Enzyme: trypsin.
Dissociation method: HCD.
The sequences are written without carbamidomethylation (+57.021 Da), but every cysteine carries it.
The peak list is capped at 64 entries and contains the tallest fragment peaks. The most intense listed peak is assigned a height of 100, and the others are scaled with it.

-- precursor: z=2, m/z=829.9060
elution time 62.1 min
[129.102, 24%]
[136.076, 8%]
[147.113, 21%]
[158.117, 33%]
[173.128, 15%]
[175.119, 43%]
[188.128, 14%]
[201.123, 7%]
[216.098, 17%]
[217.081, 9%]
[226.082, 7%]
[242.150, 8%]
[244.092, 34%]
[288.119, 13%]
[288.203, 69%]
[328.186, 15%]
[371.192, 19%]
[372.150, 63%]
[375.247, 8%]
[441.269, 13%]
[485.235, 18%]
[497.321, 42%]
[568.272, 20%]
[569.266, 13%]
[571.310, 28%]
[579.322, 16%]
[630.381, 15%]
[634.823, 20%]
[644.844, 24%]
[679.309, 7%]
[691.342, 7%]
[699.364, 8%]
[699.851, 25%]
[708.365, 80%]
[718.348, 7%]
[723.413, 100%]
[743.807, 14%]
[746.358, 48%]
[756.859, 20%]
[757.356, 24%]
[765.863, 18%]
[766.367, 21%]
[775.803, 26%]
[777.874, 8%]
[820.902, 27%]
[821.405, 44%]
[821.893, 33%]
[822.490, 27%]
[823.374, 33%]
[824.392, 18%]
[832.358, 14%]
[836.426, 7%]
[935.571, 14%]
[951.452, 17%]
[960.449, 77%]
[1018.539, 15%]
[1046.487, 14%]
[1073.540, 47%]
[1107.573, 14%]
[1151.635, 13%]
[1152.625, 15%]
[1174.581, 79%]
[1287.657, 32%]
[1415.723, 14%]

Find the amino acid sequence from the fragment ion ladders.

A precursor at m/z 829.9060 with charge 2+ means a neutral mass of 1657.797 Da.

The y series is read from the C-terminus and starts from water plus a proton (19.018):
y1 147.113: +128.095 = K
y(n) 579.322: +432.209 = unidentified residues
y(n) 708.365: +129.043 = E
y(n) 960.449: +252.084 = a gap that fits D + H (order open)
y(n) 1073.540: +113.091 = L/I
y(n) 1174.581: +101.041 = T
y(n) 1287.657: +113.076 = L/I
y(n) 1415.723: +128.066 = Q
Interval from the last y ion to the full peptide (MH+): 243.08 = a gap that fits D + Q, or E + N, or G + W (order open)

From a start of one proton (1.007), the b ions read from the N-terminal end:
b2 244.092: +243.085 = a gap that fits D + Q, or E + N, or G + W (order open)
b3 372.150: +128.058 = Q
b4 485.235: +113.085 = L/I
b6 699.364: +214.129 = a gap that fits L/I + T (order open)
b7 836.426: +137.062 = H
b8 951.452: +115.026 = D

Partial sequence: [243.085]QLTLHDE[432.209]K. Mass does not tell L from I, so L stands for either.

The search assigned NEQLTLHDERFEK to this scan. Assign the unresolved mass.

NE weighs 243.086, for the gap of 243.085.
RFE weighs 432.212, for the gap of 432.209.
Its calculated mass is 1657.806 Da, and the precursor gives 1657.797.

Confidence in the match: 99%
Annotated peaks:
129.102 → y(1)-H2O+
147.113 → y(1)+
216.098 → a(2)+
226.082 → b(2)-H2O+
242.150 → internal QL
244.092 → b(2)+
371.192 → internal EQL
372.150 → b(3)+
485.235 → b(4)+
568.272 → b(5)-H2O+
579.322 → y(4)+
691.342 → y(5)-NH3+
699.364 → b(6)+
699.851 → y(11)-NH3++
708.365 → y(5)+
756.859 → b(12)++
757.356 → b(12)++ M+1
820.902 → parent-H2O++
821.405 → parent-H2O++ M+1
836.426 → b(7)+
951.452 → b(8)+
960.449 → y(7)+
1073.540 → y(8)+
1174.581 → y(9)+
1287.657 → y(10)+
1415.723 → y(11)+